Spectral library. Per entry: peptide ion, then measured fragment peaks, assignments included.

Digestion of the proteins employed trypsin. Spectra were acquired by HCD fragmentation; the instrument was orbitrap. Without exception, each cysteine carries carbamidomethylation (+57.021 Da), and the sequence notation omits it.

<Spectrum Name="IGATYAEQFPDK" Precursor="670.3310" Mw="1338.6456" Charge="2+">
<mzs>129.102 131.594 141.103 169.098 171.113 226.456 242.148 258.243 359.193 418.318 506.260 763.367 834.400 921.428 997.463 1226.553</mzs>
<intensities>54 28 44 66 72 92 38 27 61 32 47 46 100 39 42 45</intensities>
<ion>"y_1-H2O" "" "" "" "b_2" "" "b_3" "" "y_3" "" "b_5" "y_6" "b_8" "" "y_8" "y_11"</ion>
</Spectrum>
Estimated confidence: 0.99

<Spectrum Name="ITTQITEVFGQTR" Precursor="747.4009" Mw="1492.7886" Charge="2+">
<mzs>129.067 129.103 131.491 136.076 147.112 175.119 182.080 185.165 187.145 197.129 212.103 213.160 215.140 225.128 226.471 230.115 279.134 280.175 298.177 343.195 380.167 380.675 444.240 461.247 608.315 631.214 684.250 702.248 707.383 749.366 797.328 801.318 836.432 842.360 843.347 862.446 884.308 885.312 903.316 914.396 937.475 984.403 985.337 1028.450 1050.569 1051.553 1097.462 1098.451 1115.472 1161.615 1178.603 1215.519 1279.663 1280.644 1380.731</mzs>
<intensities>1 2 1 2 1 1 1 7 1 2 1 4 2 1 4 3 100 2 2 1 1 1 2 3 5 1 1 2 2 1 1 1 4 1 1 2 1 1 2 2 12 1 1 2 6 2 3 3 3 1 2 1 2 3 2</intensities>
<ion>"" "" "" "" "" "y_1" "" "" "a_2" "b_2-H2O" "" "" "b_2" "" "" "" "" "" "b_3-H2O" "internal TQI" "" "" "b_4" "y_4" "y_5" "" "" "" "y_6" "" "" "" "y_7" "" "" "" "" "" "" "" "y_8" "" "" "" "y_9" "" "" "" "" "" "y_10" "" "y_11" "" "y_12"</ion>
</Spectrum>
Estimated confidence: 0.99

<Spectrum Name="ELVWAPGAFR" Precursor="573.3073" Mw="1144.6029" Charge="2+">
<mzs>120.081 127.087 129.102 130.065 155.285 159.092 175.120 185.165 187.085 197.128 213.159 215.139 225.124 226.460 243.134 247.552 258.125 274.154 286.156 297.712 322.191 324.192 342.204 479.258 482.271 487.766 496.772 510.272 529.275 530.273 547.299 618.336 674.377 804.414 877.406 903.480</mzs>
<intensities>5 6 4 3 3 33 10 4 3 5 4 55 12 18 58 3 5 10 10 4 4 6 9 4 5 9 14 13 4 10 100 60 4 96 4 33</intensities>
<ion>"imm. F" "" "" "" "" "imm. W" "y_1" "internal LV-CO" "" "" "internal LV" "a_2" "b_2-H2O" "" "b_2" "" "internal WA" "y_5(2+)" "internal VW" "" "y_2" "b_3-H2O" "b_3" "" "" "" "" "b_4-H2O" "" "y_5-NH3" "y_5" "y_6" "" "y_7" "" "y_8"</ion>
</Spectrum>
Estimated confidence: 0.99